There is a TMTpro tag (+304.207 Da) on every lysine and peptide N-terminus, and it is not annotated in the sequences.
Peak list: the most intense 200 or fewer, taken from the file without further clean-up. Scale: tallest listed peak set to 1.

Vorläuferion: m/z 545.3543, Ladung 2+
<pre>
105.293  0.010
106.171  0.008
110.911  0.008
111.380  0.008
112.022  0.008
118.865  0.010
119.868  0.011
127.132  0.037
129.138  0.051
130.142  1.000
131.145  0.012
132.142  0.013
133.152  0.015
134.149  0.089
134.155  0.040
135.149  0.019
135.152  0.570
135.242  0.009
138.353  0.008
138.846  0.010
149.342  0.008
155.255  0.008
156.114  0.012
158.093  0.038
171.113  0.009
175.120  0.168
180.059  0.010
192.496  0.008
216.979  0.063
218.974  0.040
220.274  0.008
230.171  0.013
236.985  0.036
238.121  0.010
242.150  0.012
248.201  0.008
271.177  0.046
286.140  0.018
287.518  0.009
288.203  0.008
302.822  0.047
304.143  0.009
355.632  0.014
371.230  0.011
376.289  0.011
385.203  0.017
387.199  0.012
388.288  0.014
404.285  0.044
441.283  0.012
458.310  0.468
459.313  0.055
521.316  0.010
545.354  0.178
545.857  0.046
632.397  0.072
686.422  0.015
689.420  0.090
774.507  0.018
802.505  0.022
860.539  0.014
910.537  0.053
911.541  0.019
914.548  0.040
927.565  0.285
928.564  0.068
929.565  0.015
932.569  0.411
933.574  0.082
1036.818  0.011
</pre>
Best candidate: VLDGILR
Match confidence: 95%
Not ruled out: nothing close
Modifications: only the fixed ones; Chemical formula: C43[13C]7H89N11[15N]2O13; Calculated monoisotopic mass: 1088.6878 Da; Mass error: +5.7 ppm; Intensity explained: 68%; Stretches of unproven order: L2-D3
Interpreted peaks: reporter (127.132), reporter (129.138), reporter (130.142), reporter (131.145), reporter (132.142), reporter (133.152), reporter (134.149), reporter (134.155), reporter (135.149), reporter (135.152), y1-NH3 (158.093), GI internal (171.113), y1 (175.120), y2-NH3 (271.177), LDG internal (286.140), y2 (288.203), a1 (376.289), b1 (404.285), y4-NH3 (441.283), y4 (458.310), y4 M+1 (459.313), parent 2+ (545.354), parent 2+ M+1 (545.857), b3 (632.397), y6 (686.422), b4 (689.420), a5 (774.507), b5 (802.505)

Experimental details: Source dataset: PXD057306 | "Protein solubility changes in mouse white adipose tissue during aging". Sample species: Mus musculus. Tissue fractions run on short SDS gels, in-gel trypsin digestion, 18-plex TMT labeling, pooling, basic pH reverse phase fractionation; nano C18 90 min gradient, Q Exactive HF data-dependent HCD MS/MS. Protein cleavage by trypsin. Mass spectrometer Q Exactive HF, fragmentation HCD.